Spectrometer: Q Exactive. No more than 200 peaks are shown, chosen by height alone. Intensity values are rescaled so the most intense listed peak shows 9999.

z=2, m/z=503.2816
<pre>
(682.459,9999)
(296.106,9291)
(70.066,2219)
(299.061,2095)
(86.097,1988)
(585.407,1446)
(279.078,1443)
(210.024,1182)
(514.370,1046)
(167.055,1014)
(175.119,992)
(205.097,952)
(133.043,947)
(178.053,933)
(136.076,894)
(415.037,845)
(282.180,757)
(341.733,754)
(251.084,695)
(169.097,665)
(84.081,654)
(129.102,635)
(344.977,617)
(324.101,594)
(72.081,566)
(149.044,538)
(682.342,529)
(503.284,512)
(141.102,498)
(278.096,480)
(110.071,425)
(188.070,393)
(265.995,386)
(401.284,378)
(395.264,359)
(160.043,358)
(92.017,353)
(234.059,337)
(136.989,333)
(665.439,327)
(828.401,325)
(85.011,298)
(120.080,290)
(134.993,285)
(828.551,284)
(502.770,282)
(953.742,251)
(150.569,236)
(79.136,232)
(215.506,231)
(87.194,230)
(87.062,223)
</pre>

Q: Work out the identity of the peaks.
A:
175.119  y1
401.284  y3
514.370  y4
585.407  y5
682.459  y6
341.733  y6++
324.101  b2
665.439  y6-NH3
133.043  a1
296.106  a2
503.284  precursor++
141.102  internal PA-CO
169.097  internal PA
282.180  internal PAL
395.264  internal PALL
70.066  immonium P
86.097  immonium L/I
136.076  immonium Y

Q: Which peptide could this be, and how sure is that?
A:
1. C(cam)YPALLLR, almost certain, 99%